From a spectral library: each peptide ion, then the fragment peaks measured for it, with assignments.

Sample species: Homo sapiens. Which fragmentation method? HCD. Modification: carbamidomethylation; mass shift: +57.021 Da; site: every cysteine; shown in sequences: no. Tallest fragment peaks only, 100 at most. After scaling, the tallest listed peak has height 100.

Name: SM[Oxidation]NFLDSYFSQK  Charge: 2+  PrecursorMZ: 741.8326
110.072 9
118.086 31
120.081 43 immonium F
121.971 5
127.050 7
129.102 27 y1-H2O
130.086 12 y1-NH3
134.457 6
136.039 36
136.075 11 immonium Y
137.046 9
143.081 24
147.112 35 y1
149.044 12
154.049 100
167.055 24
171.076 26 b2-CH4SO
175.119 12
189.123 32
191.048 24
200.037 25
200.103 45
212.103 12
216.097 8
218.048 10
225.042 9
234.123 27
234.299 9
235.074 83 b2
239.094 10
257.159 9 y2-H2O
258.144 13 y2-NH3
262.117 6
275.170 10 y2
283.104 8
285.119 14 b3-CH4SO
299.061 84
299.171 8
316.150 8 int. LDS
344.976 14
349.117 54 b3
354.013 6
355.196 6
359.027 36
362.202 61 y3
398.171 6 int. SYF
468.190 9 a4
496.186 9 b4
500.253 7
509.272 39 y4
651.802 8
672.330 8 y5
685.116 7
759.360 33 y6
874.387 46 y7
948.375 9
958.482 7
965.399 10
987.474 40 y8
988.460 23
1061.448 13
1078.484 9
1134.520 7
1149.531 7
1248.575 9 y10
Confidence: almost certain, 99%

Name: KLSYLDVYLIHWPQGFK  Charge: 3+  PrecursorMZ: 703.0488
147.112 23 y1
159.091 15 immonium W
173.128 8 int. LS-CO
175.118 17
183.149 10
187.107 5
187.143 6
193.096 7
197.164 12
199.179 6
200.138 6
201.122 8 int. LS
211.143 6
215.139 7
223.106 10 int. SY-CO
224.174 7 b2-H2O
225.158 5 b2-NH3
226.118 7 int. PQ
233.163 6
242.185 11 b2
249.157 6
251.102 12 int. SY
251.149 6 int. IH
261.157 6
283.139 8 int. PQG
288.201 6
294.180 20 y2
296.150 6 int. HW-CO
312.190 5 b3-NH3
324.144 11 int. HW
346.176 8 int. LSY-H2O
351.201 16 y3
357.247 7
364.184 7 int. LSY
378.163 5 int. DVY
392.180 7 int. YLD
417.192 10
430.207 8 int. PQGF
450.227 22 y7++
473.735 7
479.204 10
489.247 6
491.248 7 int. YLDV
503.269 5
506.767 5 y8++
558.303 9
560.268 8
576.312 100 y5
578.271 8
604.312 9
613.300 7
616.289 6
627.380 8
645.346 6
660.367 7
670.324 11
673.373 7 b11++
681.333 5
686.335 6
691.363 7
694.381 12 y11++
695.360 5
697.374 8 precursor-NH3+++
713.376 6
720.391 13 b6
721.386 6
723.333 7
744.381 14
751.889 7 y12++
752.399 7
762.390 60 y6
799.472 7
807.431 8
808.436 14 y13++
808.927 6
819.456 20 b7
833.383 33
836.409 6
850.433 10
854.430 8
855.418 6
890.458 5
899.449 51 y7
923.448 11
927.467 5
933.477 17 y15++
946.455 9
968.499 5
977.490 6
982.520 19 b8
990.017 9 y16++
1012.531 26 y8
1014.523 6
1095.603 17 b9
1104.563 7
1125.615 16 y9
1127.592 5
1208.690 15 b10
1288.681 18 y10
1290.662 9
Confidence: almost certain, 99%

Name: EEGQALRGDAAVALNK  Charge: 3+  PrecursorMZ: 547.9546
110.868 2
120.080 30
126.910 2
129.066 12
129.102 26 y1-H2O
130.086 3 y1-NH3
136.076 3
147.113 13 y1
154.522 2
155.081 3
167.081 5
171.112 3 int. AV
175.118 3
178.902 2
179.305 3
185.128 3 int. AL
186.087 23 int. GQ
191.118 19
195.076 19
201.123 3
209.091 5
213.087 14
219.112 12
223.071 5
226.119 14
228.134 3 int. LN
231.097 21 a2
241.080 40 b2-H2O
241.099 2
243.145 3 y2-H2O
244.129 14 y2-NH3
259.091 5 b2
261.155 39 y2
288.830 3
297.118 5 int. EGQ-H2O
315.128 27 int. EGQ
329.157 6 int. RGD
334.139 27
360.195 4
368.154 3
374.235 26 y3
408.151 4
426.161 23 b4-H2O
431.237 7
436.913 4
442.237 5 int. LRGD
445.274 48 y4
497.197 11 b5-H2O
505.773 3
507.788 23 y10++
513.278 15
544.339 30 y5
560.276 13
564.328 39 y11++
584.318 4
599.846 100 y12++
615.379 12 y6
616.391 4
621.047 5
645.318 15
645.569 7
647.306 38
655.361 21 y13-NH3++
659.319 14
659.572 29
659.818 29
663.878 8 y13++
683.382 4 y14-H2O++
683.875 20 y14-NH3++
686.406 5
692.385 69 y14++
707.770 5
754.419 13
756.908 5 y15++
760.394 12
821.051 4
823.420 5
825.456 8
839.377 4
857.410 4
875.413 37
876.428 12
911.488 4
938.417 9 b9-H2O
939.488 5
946.456 7
992.442 5
1009.466 19 b10-H2O
1010.539 6
1053.511 4
1061.330 5
1080.499 15 b11-H2O
1604.952 5
Confidence: almost certain, 99%

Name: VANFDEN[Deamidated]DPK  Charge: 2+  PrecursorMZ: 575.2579
115.051 1
115.087 1
120.081 4 immonium F
129.103 9 y1-H2O
134.936 1
136.076 10
143.118 35 a2
147.113 12 y1
157.061 4
171.113 37 b2
175.120 3
181.098 10
185.056 4
186.088 8 int. AN
193.097 2
199.108 11
202.083 14
202.100 2
207.558 2
213.993 3
226.156 13 y2-H2O
234.124 16 int. NF-CO
244.141 4
244.166 100 y2
255.177 2
262.119 8 int. NF
273.031 2
282.109 2
284.011 4
285.157 17 b3
289.164 4
294.955 2
324.608 2
342.098 2
365.149 3
377.145 3 int. NFD
382.173 9
387.203 2
389.776 2
412.185 2
435.499 2
454.980 15
474.220 4 y4
475.131 4 int. DEN[Deamidated]D
475.242 29
496.997 5
558.748 3
581.267 3
603.261 11 y5
622.203 4
638.293 49
643.317 3
718.292 23 y6
735.385 2
736.248 4
737.242 3
751.374 30
807.276 3
808.290 3
852.280 3
852.411 15
862.409 3
865.360 21 y7
941.166 3
949.482 26
955.397 3
962.371 5 y8-NH3
974.407 3
979.406 34 y8
1050.438 17 y9
Confidence: almost certain, 99%

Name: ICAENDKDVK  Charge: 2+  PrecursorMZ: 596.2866
84.045 3 immonium E-H2O
84.081 52 immonium K-NH3
86.097 86 immonium L/I
101.071 2
110.071 6
129.102 91 y1-H2O
130.086 26 y1-NH3
131.118 57
133.042 3 immonium C(cam)
147.112 60 y1
157.132 7
173.127 3
175.117 9
183.112 11
186.123 16
187.106 2
200.136 2
204.078 9 int. CA-CO
204.133 40
218.148 2
226.117 2
228.132 2
228.170 16 y2-H2O
231.111 3
232.072 2 int. CA
234.143 2
240.067 3
246.127 16 a2
246.180 100 y2
249.120 2
254.149 12
257.094 23
258.093 2
260.109 3
268.127 2
272.168 2
274.122 40 b2
283.137 2
301.147 3
319.160 13
332.188 2
345.155 8 b3
357.065 2
361.115 3 int. CAE
361.205 9 y3
367.193 2
375.134 3
404.193 3
412.177 4
430.154 4 int. AEND
438.201 2
446.204 2
452.232 3
466.231 3
467.228 4
483.212 3
489.303 14 y4
495.247 4
498.770 14
508.730 2
529.255 3
530.736 4 y9-H2O++
531.226 11 y9-NH3++
539.743 63 y9++
547.754 4
560.250 8
563.777 3
572.261 3
574.759 11
577.255 4
577.769 2
578.263 60
587.274 7 precursor-H2O++
587.756 13
590.181 2
602.231 2
604.321 3 y5
608.341 3
673.273 12
703.260 3 b6
718.372 12 y6
772.333 10
816.270 3
830.388 2 y7-NH3
831.362 2 b7
833.308 17
834.295 6
847.410 21 y7
848.402 3
895.429 2
900.433 3 y8-H2O
901.408 2 y8-NH3
918.450 77 y8
928.370 6 b8-H2O
932.360 6
946.390 40 b8
947.376 8
1045.450 6 b9
1078.491 12 y9
1079.475 2
Confidence: almost certain, 99%